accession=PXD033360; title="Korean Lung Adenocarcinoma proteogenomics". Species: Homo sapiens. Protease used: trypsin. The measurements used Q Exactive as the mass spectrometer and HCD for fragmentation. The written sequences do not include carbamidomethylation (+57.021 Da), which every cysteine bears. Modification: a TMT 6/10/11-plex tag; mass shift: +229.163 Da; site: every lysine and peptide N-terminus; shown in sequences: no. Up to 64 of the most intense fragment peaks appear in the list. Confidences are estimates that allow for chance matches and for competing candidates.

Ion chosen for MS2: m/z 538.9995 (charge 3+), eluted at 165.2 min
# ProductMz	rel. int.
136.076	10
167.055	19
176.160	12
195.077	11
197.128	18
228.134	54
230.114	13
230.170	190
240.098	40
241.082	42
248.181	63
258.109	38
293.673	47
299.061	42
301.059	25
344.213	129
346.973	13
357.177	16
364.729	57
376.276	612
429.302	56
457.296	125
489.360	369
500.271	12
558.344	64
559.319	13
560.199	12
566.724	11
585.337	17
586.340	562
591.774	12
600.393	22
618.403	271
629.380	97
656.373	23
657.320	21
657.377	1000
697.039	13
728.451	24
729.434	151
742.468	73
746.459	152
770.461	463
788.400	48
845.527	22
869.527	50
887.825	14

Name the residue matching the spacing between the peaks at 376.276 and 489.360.
The two peaks differ by 113.084; this matches leucine or isoleucine (L/I), residue mass 113.084.

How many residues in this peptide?
Peptide length = 10 residues.

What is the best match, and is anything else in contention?
NLEAIVQEIK
Est. probability: 99%

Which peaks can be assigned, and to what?
internal VQ (228.134); internal QE-CO (230.114); intact tag (230.170); internal QE-H2O (240.098); internal QE (258.109); b1 (344.213); internal VQE (357.177); y4-H2O²⁺ (364.729); y1 (376.276); a2 (429.302); b2 (457.296); y2 (489.360); a3 (558.344); b3 (586.340); y3-H2O (600.393); y3 (618.403); a4 (629.380); b4 (657.377); y4-H2O (728.451); y4-NH3 (729.434); a5 (742.468); y4 (746.459); b5 (770.461); y5 (845.527); b6 (869.527)